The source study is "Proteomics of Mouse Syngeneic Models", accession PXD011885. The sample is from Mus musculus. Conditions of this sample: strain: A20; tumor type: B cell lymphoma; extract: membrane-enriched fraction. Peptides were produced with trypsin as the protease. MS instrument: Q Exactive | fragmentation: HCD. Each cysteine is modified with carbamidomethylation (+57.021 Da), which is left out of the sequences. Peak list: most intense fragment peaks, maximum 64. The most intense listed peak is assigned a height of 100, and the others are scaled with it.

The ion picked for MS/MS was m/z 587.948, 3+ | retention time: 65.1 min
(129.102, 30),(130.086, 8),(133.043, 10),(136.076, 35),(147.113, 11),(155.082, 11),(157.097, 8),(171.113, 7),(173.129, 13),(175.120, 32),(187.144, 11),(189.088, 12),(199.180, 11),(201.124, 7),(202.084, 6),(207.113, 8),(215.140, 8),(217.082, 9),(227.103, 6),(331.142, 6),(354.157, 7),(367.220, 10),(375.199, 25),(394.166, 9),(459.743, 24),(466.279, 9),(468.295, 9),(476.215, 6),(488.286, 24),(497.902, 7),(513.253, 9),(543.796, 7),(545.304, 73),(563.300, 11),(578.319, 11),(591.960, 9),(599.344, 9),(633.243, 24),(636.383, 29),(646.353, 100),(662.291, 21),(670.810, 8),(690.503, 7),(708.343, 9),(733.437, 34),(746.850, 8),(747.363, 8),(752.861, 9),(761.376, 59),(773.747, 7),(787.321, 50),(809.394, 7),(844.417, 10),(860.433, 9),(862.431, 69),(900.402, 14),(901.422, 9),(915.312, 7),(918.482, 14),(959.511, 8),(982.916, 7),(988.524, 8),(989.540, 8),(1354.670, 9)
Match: SFHTCPGLTDTGLAER, 99%
Modifications: only the fixed ones
Theoretical neutral mass: 1760.8152 Da
Share of listed intensity explained: 54%
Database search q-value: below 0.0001
Protein: Carbohydrate sulfotransferase 1 (Chst1, Q9EQC0)
Residues: 30-45
Taxon: Mus musculus
Order not fixed by the main ion series: S1-C5, P6-G7, A14-E15
Labelled peaks: 646.353 is y6+; 545.304 is y5+; 862.431 is y8+; 761.376 is y7+; 787.321 is b7+; 175.120 is y1+; 375.199 is y3+; 488.286 is y4+; 633.243 is b5+; 900.402 is b8+; 189.088 is TD-CO internal; 187.144 is LT-CO internal; 155.082 is PG internal; 844.417 is y8-H2O+; 133.043 is immonium C(cam); 217.082 is TD internal; 394.166 is b7++; 207.113 is a2+; 215.140 is LT internal; 171.113 is GL internal; 354.157 is b3-H2O+